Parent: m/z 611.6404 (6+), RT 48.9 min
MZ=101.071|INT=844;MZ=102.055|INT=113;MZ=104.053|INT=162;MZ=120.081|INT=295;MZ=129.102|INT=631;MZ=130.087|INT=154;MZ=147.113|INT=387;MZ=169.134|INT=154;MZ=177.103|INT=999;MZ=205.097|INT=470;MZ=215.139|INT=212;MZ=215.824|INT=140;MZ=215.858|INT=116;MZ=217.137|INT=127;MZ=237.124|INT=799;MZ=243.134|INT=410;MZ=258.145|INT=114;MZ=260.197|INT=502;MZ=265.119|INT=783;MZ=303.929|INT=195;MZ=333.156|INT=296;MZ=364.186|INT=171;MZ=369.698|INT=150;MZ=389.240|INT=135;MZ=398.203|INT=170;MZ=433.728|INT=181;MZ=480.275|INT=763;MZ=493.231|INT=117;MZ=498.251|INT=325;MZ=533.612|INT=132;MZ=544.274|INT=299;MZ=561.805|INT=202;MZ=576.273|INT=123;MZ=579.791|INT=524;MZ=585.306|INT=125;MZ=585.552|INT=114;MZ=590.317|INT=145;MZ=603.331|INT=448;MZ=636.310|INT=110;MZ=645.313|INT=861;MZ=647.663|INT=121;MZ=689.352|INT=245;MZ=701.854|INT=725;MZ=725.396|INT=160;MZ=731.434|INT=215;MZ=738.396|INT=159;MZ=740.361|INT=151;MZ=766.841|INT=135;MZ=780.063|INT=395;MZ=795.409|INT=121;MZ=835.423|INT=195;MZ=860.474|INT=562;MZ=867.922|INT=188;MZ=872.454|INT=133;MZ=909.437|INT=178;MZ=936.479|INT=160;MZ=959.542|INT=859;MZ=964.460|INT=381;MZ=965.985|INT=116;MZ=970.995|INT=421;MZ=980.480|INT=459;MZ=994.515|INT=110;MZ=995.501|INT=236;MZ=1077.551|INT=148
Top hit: GFQPSRPTAQQEPDGKPASSPVIMASQTTHKEEK (90%)
Modified residues: none
Elemental formula: C156H250N46O54S
Matched intensity: 43%
Protein's organism: Mus musculus
Precursor neutral mass: 3663.799 Da
Assigned peaks: 101.071 (imm. Q) | 102.055 (imm. E) | 104.053 (imm. M) | 120.081 (imm. F) | 129.102 (y(1)-H2O) | 130.087 (y(1)-NH3) | 147.113 (y(1)) | 177.103 (a(2)) | 205.097 (b(2)) | 258.145 (y(2)-H2O) | 333.156 (b(3)) | 398.203 (int. PTAQ) | 533.612 (y(14)+++) | 544.274 (y(9)++) | 579.791 (y(10)++) | 636.310 (y(11)-H2O++) | 645.313 (y(11)++) | 647.663 (y(18)+++) | 701.854 (y(12)++) | 780.063 (y(22)+++) | 872.454 (y(7)) | 970.995 (y(18)++)
Another precursor seems to contribute: TYVEKVDELK, 2+, precursor 612.33. Ions: 260.197 (y(2)) | 265.119 (b(2)) | 364.186 (b(3)) | 389.240 (y(3)) | 493.231 (b(4)) | 603.331 (y(5)) | 731.434 (y(6)) | 835.423 (b(7)) | 860.474 (y(7)) | 959.542 (y(8)) | 964.460 (b(8)) | 1077.551 (b(9))

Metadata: This one is from Mus musculus. Sample details: genotype: wild type; health: healthy. The proteins underwent trypsin digestion. The mass spectrometer used was Q Exactive HF-X, with HCD as the fragmentation method.